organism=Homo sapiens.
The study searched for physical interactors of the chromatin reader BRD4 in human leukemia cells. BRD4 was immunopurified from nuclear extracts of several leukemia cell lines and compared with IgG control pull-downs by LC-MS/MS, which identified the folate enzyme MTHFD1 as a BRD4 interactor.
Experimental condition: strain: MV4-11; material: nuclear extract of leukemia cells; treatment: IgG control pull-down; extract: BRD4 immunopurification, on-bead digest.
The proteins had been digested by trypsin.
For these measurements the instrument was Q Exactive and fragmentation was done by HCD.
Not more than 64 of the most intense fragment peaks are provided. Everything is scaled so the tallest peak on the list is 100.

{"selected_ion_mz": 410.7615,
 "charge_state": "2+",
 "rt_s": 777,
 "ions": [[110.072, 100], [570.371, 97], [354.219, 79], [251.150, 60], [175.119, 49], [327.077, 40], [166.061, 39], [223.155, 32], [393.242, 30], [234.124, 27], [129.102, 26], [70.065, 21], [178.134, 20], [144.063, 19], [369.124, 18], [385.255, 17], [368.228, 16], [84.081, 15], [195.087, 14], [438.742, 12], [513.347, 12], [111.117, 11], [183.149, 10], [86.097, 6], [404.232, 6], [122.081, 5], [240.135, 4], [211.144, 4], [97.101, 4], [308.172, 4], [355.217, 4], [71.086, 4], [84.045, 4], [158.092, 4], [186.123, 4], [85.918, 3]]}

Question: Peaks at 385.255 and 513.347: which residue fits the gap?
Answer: Subtraction gives 128.092, which matches the residue mass of lysine (K) (128.095).

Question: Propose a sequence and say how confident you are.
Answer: LHGKPIR, 0.99

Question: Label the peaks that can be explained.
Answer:
70.065: immonium P
84.081: immonium K-NH3
86.097: immonium L/I
110.072: immonium H
158.092: y1-NH3
175.119: y1
183.149: internal PI-CO
186.123: internal GK
195.087: internal HG
211.144: internal PI
223.155: a2
251.150: b2
308.172: b3
354.219: y6(2+)
368.228: y3-NH3
385.255: y3
513.347: y4
570.371: y5

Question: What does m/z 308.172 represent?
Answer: Peak at m/z 308.172, assigned b3: the first 3 residues (LHG), charge 1+.

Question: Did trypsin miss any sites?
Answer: It has none.

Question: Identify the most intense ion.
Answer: Peak m/z 110.072 -> immonium H: the immonium ion of histidine.

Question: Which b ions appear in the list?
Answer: b2 and b3.